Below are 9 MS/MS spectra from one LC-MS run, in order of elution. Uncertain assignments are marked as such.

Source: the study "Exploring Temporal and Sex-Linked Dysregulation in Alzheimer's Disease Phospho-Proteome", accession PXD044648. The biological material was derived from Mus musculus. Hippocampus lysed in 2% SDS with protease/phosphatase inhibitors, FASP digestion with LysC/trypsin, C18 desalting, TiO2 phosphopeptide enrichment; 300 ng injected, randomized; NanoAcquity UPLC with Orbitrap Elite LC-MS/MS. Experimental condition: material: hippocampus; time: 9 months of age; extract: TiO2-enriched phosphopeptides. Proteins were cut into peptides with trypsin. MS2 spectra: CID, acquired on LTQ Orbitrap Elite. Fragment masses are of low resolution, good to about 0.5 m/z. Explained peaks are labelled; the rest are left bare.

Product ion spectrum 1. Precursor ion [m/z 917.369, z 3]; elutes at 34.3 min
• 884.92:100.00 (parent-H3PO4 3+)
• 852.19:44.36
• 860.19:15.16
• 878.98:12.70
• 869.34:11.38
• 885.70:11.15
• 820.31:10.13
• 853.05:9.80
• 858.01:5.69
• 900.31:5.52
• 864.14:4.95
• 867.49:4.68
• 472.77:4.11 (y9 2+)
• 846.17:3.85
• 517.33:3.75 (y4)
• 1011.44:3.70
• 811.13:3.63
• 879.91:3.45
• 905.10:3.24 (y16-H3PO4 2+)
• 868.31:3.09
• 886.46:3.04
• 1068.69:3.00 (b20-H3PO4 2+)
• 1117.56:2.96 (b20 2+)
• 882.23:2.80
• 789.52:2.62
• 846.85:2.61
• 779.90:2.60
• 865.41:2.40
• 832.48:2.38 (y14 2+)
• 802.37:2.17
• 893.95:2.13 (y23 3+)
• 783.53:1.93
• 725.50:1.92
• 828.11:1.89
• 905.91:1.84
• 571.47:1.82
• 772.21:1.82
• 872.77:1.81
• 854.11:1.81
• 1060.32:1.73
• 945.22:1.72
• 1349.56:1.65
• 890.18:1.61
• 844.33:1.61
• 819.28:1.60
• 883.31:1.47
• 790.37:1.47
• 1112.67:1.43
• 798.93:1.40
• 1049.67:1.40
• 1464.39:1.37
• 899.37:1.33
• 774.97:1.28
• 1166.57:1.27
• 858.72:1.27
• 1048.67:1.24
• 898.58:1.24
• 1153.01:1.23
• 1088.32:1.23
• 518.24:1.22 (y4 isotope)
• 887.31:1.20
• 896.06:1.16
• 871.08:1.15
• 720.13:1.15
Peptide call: AVEEQGDDQDS[+79.9663]EKS[+79.9663]KPAGSDGERR (85%); AVEEQGDDQDS[+79.9663]EKSKPAGS[+79.9663]DGERR (10%)
Localization is not certain.
Elemental formula: C101H166N34O52P2; Calculated monoisotopic mass: 2749.0866 Da; Bonds covered: 4 of 23; Order not shown by the fragments: V2-D10, S11-K15, P16-D20, G21-R24

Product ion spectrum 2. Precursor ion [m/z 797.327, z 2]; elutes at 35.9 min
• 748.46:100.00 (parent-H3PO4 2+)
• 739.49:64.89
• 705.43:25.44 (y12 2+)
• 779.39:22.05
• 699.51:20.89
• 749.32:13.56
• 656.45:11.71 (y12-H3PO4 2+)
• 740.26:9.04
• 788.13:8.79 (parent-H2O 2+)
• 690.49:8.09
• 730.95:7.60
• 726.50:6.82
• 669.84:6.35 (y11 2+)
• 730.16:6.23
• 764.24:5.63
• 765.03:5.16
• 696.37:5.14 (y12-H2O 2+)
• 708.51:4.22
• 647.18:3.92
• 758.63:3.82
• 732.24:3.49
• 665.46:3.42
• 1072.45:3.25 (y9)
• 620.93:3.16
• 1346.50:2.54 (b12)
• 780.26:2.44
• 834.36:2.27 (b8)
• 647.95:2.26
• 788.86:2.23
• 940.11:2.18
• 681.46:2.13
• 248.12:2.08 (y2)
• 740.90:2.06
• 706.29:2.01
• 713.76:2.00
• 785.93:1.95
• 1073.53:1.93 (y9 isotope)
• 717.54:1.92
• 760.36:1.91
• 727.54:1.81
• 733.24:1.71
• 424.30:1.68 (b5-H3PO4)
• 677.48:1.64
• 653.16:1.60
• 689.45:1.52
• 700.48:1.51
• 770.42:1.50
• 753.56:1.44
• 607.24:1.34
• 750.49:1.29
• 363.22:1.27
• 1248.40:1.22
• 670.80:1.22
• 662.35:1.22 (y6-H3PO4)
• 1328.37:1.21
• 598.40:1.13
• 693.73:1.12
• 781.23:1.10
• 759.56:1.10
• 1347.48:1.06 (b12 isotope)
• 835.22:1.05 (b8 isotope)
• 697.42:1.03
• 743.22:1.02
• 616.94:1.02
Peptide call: SPAVS[+79.9663]PSKTS[+79.9663]EDTK (60%); SPAVS[+79.9663]PSKT[+79.9663]SEDTK (40%)
Localization is not certain.

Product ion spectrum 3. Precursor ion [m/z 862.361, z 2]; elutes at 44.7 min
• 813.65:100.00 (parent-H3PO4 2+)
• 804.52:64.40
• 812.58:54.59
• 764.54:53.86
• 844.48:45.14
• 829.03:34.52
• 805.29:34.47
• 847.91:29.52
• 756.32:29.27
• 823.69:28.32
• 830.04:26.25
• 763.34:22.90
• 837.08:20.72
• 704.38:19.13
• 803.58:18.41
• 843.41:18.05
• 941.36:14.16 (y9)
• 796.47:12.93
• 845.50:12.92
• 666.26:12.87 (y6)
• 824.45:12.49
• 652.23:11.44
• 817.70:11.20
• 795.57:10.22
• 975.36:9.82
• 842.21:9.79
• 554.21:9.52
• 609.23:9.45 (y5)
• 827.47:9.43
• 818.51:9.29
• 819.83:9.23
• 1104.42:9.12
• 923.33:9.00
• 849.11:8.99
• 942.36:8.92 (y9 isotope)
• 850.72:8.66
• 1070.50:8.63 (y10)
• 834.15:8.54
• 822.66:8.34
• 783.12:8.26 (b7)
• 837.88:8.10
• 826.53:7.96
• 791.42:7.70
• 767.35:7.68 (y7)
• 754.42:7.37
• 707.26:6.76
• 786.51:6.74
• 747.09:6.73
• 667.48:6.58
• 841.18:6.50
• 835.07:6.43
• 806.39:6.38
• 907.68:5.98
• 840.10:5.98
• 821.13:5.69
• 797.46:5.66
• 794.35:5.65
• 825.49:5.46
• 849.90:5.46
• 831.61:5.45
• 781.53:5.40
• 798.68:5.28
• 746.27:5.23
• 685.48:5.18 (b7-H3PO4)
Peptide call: ASQSS[+79.9663]LESSTGPSYSR (40%); ASQS[+79.9663]SLESSTGPSYSR (30%); AS[+79.9663]QSSLESSTGPSYSR (20%)
Localization is not certain.

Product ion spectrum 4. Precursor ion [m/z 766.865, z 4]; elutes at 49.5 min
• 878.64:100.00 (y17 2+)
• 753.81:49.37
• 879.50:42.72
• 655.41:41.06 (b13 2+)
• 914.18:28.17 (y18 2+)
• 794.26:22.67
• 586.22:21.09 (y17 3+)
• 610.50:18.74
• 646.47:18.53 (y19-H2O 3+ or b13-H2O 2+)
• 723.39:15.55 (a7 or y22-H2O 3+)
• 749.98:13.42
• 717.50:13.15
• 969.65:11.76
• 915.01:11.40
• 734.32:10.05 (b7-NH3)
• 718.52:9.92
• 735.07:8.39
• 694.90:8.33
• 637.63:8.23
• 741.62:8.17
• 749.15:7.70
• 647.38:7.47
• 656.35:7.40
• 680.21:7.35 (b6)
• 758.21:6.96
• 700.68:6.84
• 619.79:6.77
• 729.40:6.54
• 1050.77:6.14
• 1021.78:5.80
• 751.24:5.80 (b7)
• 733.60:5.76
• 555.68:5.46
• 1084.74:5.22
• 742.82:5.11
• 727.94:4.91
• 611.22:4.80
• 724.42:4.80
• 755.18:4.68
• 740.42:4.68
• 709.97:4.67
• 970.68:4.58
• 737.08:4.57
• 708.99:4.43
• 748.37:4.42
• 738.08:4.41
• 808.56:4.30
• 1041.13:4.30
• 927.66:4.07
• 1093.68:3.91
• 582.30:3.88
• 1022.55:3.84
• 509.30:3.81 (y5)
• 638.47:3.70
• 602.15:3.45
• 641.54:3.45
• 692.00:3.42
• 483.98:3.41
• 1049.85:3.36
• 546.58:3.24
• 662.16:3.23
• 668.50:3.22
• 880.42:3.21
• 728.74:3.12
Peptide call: EHANIDAQSGSQAPNPSTTISPGKS[+79.9663]PPPAK (45%); EHANIDAQSGSQAPNPSTTIS[+79.9663]PGKSPPPAK (30%); EHANIDAQSGSQAPNPS[+79.9663]TTISPGKSPPPAK (10%)
Localization is not certain.

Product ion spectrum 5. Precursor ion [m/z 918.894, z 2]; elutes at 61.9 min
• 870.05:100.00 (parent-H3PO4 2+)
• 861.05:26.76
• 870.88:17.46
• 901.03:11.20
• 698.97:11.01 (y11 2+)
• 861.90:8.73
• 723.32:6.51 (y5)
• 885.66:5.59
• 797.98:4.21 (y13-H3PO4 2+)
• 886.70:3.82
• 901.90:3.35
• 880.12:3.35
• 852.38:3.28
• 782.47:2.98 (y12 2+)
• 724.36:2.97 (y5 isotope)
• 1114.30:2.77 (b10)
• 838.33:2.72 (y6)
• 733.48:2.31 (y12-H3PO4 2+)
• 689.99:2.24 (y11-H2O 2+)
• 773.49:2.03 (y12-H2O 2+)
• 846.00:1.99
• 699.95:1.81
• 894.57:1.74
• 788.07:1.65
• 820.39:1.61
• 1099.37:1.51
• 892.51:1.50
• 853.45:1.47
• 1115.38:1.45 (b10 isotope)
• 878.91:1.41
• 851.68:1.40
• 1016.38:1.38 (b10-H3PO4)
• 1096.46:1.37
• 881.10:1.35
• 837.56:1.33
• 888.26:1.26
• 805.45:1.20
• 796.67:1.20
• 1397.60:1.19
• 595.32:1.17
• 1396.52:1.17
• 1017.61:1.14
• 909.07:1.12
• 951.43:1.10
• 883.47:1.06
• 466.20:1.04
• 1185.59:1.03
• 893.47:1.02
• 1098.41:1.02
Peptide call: GSES[+79.9663]PNSFLDQEYRK (99%)
Elemental formula: C75H114N21O31P; Calculated monoisotopic mass: 1835.7727 Da; Bonds covered: 4 of 14; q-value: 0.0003; Order not shown by the fragments: G1-E3, P5-L9, Q11-K15

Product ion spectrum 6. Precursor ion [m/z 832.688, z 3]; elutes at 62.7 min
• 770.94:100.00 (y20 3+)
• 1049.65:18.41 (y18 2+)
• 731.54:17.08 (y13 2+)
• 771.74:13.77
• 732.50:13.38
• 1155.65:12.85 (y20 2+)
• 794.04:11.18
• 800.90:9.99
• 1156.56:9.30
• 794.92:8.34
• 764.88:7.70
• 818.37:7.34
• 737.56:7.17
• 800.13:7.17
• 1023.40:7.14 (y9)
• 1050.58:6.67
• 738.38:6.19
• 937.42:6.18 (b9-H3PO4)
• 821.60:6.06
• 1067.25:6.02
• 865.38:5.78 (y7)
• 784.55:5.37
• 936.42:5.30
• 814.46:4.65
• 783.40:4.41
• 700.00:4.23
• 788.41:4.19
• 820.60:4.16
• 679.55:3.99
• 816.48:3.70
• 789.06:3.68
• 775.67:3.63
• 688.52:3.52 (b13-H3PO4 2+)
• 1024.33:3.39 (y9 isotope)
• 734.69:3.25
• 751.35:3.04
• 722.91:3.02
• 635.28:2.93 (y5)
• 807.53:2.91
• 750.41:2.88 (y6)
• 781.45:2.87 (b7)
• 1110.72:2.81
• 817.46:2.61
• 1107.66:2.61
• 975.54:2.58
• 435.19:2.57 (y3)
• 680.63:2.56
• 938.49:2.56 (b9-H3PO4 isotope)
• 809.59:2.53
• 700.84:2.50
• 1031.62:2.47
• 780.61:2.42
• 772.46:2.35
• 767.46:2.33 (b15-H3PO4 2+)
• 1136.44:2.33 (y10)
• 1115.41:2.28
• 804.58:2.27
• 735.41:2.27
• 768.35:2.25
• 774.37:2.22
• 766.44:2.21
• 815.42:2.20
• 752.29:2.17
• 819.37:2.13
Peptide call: GEPDPERSS[+79.9663]PPMLSADDAEYPR (80%); GEPDPERS[+79.9663]SPPMLSADDAEYPR (15%)
Localization is not certain.

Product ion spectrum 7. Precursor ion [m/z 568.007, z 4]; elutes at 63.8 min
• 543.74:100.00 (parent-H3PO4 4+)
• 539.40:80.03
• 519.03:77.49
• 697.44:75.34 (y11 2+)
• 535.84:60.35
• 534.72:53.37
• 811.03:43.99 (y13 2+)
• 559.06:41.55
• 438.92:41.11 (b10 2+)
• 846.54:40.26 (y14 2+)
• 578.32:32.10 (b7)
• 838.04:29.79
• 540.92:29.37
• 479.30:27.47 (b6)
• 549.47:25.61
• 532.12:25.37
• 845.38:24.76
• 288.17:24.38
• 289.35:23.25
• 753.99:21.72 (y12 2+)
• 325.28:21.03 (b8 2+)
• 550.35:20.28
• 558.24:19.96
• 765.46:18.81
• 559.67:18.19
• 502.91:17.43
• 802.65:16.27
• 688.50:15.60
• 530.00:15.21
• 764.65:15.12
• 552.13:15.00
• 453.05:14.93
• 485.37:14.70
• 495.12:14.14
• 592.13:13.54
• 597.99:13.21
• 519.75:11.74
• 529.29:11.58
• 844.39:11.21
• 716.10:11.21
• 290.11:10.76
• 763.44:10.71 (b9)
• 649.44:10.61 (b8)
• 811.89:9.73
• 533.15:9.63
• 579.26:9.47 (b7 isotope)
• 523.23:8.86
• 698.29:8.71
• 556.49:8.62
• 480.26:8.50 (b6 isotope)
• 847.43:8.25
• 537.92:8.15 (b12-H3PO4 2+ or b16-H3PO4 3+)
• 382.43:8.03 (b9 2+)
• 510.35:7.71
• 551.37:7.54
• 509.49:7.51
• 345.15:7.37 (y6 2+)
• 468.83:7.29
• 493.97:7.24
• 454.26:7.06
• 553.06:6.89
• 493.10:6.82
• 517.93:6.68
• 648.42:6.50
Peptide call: HGGGGIVANLS[+79.9663]EQS[+79.9663]LKDGVDR (99%)
Elemental formula: C87H147N29O38P2; Calculated monoisotopic mass: 2267.9937 Da; Bonds covered: 6 of 20; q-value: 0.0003; Order not shown by the fragments: H1-I6, S11-L15, K16-R21

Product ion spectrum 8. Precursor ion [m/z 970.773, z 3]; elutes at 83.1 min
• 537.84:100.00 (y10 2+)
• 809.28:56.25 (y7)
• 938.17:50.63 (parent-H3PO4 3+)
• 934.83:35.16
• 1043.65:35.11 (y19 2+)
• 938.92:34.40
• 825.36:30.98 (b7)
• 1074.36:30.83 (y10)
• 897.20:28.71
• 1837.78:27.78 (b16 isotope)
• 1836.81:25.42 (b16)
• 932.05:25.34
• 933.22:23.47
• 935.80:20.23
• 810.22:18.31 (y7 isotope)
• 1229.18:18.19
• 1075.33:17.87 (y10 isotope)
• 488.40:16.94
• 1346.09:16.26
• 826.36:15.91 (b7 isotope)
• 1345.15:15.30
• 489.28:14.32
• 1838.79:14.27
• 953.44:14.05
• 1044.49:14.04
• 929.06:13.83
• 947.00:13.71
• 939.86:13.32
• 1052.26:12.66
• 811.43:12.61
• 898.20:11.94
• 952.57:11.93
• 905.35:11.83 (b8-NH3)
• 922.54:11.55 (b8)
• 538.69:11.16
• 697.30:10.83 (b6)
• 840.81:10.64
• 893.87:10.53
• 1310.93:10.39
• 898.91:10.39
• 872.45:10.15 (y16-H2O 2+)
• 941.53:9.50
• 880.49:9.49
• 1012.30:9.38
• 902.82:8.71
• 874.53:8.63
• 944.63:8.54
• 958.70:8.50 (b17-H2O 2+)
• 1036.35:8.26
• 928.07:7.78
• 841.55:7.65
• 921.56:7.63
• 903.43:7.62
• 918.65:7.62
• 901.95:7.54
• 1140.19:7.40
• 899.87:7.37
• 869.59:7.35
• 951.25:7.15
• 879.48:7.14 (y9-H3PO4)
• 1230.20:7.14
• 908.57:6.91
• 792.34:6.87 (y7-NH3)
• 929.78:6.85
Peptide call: DPLEEIQPLNDLDESQPPAPGS[+79.9663]PESR (85%)
Elemental formula: C120H189N32O50P; Calculated monoisotopic mass: 2909.2968 Da; Bonds covered: 5 of 25; Order not shown by the fragments: D1-I6, L9-Q16, P17-A19, P20-R26

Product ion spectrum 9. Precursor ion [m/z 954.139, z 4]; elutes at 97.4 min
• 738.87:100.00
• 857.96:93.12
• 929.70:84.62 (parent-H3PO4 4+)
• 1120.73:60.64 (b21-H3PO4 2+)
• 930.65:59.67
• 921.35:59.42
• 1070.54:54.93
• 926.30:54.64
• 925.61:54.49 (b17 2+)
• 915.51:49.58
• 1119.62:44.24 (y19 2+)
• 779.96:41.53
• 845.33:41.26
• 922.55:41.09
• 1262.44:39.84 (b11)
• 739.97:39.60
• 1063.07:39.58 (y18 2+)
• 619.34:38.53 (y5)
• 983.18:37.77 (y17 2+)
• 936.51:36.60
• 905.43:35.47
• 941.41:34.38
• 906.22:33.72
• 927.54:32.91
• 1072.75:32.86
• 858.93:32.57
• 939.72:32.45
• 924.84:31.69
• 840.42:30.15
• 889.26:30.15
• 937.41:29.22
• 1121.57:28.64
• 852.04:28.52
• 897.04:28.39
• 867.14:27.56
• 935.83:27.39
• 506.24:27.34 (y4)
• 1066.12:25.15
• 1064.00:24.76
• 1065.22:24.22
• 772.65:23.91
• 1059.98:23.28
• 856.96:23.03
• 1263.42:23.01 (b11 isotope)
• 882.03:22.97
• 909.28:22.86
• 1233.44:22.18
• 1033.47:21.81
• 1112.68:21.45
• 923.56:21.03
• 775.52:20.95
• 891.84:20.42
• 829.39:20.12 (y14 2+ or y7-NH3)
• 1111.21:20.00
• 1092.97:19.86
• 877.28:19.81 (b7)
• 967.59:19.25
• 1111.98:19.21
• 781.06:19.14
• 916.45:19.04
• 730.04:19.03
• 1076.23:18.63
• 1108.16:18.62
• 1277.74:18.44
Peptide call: AEEEEC[+57.0215]ENDGVGGSLLC[+57.0215]SYGT[+79.9663]PPDS[+79.9663]PGNLLSFPR (85%)
Elemental formula: C153H235N41O65P2S2; Calculated monoisotopic mass: 3812.5260 Da; Bonds covered: 7 of 33; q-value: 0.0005; Order not shown by the fragments: A1-E7, N8-V11, G12-L15, S18-L29, S31-R34